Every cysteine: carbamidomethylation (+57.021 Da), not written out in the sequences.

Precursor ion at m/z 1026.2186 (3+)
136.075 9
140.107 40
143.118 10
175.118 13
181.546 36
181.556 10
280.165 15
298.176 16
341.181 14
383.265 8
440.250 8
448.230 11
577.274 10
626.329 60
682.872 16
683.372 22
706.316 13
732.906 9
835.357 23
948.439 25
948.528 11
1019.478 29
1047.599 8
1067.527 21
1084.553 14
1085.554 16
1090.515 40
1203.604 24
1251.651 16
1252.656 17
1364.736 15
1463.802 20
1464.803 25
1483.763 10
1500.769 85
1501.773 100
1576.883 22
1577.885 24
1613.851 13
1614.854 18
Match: AVMSNLSAHGVK(prop)LVLPSLLAALEEESWR (90%)
Modified residues: propionylation on K12 | Formula: C138H226N36O41S | Theoretical neutral mass: 3075.6427 Da | Error: -2.8 ppm | Bonds covered: 14 of 27 | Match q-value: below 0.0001 | Source protein: Stalled ribosome sensor GCN1 (GCN1, Q92616) | Residues: 1485-1512 | Order not fixed by the main ion series: A1-V11, P16-L18, S26-W27
Ion assignments: 175.118: y1 +R, 448.230: y3 +SW, 577.274: y4 +E, 706.316: y5 +E, 835.357: y6 +E, 948.439: y7 +L, 1019.478: y8 +A, 1090.515: y9 +A, 1203.604: y10 +L, 1500.769: y13 +PSL, 1613.851: y14 +L, 1067.527: b11, 1251.651: b12 +K(prop), 626.329: b12^2, 1364.736: b13 +L, 682.872: b13^2, 1463.802: b14 +V, 1576.883: b15 +L, 143.118: a2, 280.165: int LPS-H2O, 298.176: int LPS, 683.372: b13^2 M+1, 1252.656: b12 M+1, 1464.803: b14 M+1, 1501.773: y13 M+1, 1577.885: b15 M+1, 1614.854: y14 M+1

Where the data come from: Species in the dataset: Escherichia coli and Homo sapiens. The sample: strain: A549; material: cells; treatment: 4% formaldehyde fixation; dose: 1 mM labeling reagent; time: 30 min labeling; medium: Ham's F-12K with 10% FBS. Protein cleavage by trypsin. Fragmentation: HCD; instrument: Orbitrap Eclipse.